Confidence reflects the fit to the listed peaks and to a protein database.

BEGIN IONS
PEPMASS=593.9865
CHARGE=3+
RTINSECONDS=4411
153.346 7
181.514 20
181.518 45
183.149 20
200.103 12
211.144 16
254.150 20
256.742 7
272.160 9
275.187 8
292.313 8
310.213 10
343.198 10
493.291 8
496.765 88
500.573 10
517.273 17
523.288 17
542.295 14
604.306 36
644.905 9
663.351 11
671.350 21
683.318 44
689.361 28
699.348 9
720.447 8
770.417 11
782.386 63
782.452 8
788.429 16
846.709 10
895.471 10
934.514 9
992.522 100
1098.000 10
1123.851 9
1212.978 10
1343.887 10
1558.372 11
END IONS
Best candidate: GTIAQAFVPIVC[+57.0215]GTAFK
Confidence: 99%
Modifications: carbamidomethylation on C12
Calculated mass: 1778.9389 Da
Bond coverage: 9 of 16
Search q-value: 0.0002
Source protein: Elongation factor G, chloroplastic (CHLRE_02g076250v5, A0A2K3E076)
Taxon: Chlamydomonas reinhardtii
Precursor neutral mass: 1778.938 Da
Order taken from the database: G1-I3, Q5-A6, G13-K17
Fragment matches:
| m/z | ion |
|---|---|
| 183.149 | internal PI-CO |
| 200.103 | internal AQ |
| 211.144 | internal PI |
| 254.150 | b3-H2O |
| 272.160 | b3 |
| 310.213 | internal VPI |
| 343.198 | b4 |
| 496.765 | y9 2+ |
| 523.288 | y5 |
| 542.295 | b6 |
| 671.350 | b7-H2O |
| 683.318 | y6 |
| 689.361 | b7 |
| 770.417 | b8-H2O |
| 782.386 | y7 |
| 788.429 | b8 |
| 895.471 | y8 |
| 992.522 | y9 |

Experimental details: The sample under study is from Chlamydomonas reinhardtii. The peptides result from digestion with trypsin. The spectra were recorded on Orbitrap Eclipse.